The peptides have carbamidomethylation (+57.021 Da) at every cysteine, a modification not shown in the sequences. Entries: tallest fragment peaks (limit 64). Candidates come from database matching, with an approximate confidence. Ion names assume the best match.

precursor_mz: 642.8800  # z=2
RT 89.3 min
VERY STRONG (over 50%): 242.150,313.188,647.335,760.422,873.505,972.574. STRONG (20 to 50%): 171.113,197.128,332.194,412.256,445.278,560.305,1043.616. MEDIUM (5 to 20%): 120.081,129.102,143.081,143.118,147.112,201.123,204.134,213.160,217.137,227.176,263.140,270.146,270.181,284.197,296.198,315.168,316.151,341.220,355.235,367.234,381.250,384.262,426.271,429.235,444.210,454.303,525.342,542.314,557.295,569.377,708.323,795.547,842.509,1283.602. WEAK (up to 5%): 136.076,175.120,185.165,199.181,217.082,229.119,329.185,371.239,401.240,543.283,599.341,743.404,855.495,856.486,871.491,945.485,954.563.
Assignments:
| m/z | ion |
|---|---|
| 147.112 | y1 |
| 204.134 | y2 |
| 332.194 | y3 |
| 445.278 | y4 |
| 560.305 | y5 |
| 647.335 | y6 |
| 760.422 | y7 |
| 873.505 | y8 |
| 972.574 | y9 |
| 1043.616 | y10 |
| 143.081 | b2 |
| 242.150 | b3 |
| 313.188 | b4 |
| 412.256 | b5 |
| 525.342 | b6 |
| 129.102 | y1-H2O |
| 315.168 | y3-NH3 |
| 543.283 | y5-NH3 |
| 855.495 | y8-H2O |
| 856.486 | y8-NH3 |
| 954.563 | y9-H2O |
| 384.262 | a5 |
| 143.118 | int AV-CO |
| 171.113 | int AV |
| 185.165 | int VL-CO |
| 199.181 | int LI-CO |
| 201.123 | int IS |
| 213.160 | int VL |
| 227.176 | int LI |
| 229.119 | int DL |
| 270.181 | int VAV |
| 284.197 | int AVL |
| 316.151 | int ISD |
| 341.220 | int AVAV |
| 429.235 | int LISD |
| 444.210 | int SDLQ |
Leading candidate: AAVAVLISDLQGK
Chance of being right: 0.99
Not ruled out: -
Mods: none
Elemental formula: C57H101N15O18
Error: +0.4 ppm
Explained intensity: 81%
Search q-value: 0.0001
Precursor neutral mass: 1283.745 Da

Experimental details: Protease: trypsin. Spectrometer: Orbitrap Fusion Lumos.